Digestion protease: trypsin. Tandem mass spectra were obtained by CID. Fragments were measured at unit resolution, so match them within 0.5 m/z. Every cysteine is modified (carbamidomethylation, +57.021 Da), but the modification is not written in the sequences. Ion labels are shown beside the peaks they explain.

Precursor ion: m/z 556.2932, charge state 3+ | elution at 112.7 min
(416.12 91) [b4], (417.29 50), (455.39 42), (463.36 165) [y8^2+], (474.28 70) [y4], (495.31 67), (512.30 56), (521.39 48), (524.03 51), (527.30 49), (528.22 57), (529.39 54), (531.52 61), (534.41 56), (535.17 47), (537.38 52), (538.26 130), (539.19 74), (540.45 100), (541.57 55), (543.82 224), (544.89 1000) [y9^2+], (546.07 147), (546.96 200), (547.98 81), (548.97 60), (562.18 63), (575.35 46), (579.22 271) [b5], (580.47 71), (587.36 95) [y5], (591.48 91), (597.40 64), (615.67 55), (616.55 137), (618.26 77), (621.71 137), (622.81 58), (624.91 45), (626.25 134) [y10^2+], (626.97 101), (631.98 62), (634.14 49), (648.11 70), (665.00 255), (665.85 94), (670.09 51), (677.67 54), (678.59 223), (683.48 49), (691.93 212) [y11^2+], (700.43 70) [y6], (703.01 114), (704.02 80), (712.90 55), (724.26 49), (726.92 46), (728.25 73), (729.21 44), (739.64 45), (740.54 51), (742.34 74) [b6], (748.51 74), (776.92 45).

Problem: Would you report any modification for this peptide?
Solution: No modifications to list.

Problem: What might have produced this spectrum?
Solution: GNIMYYPQIIEVAR - 99%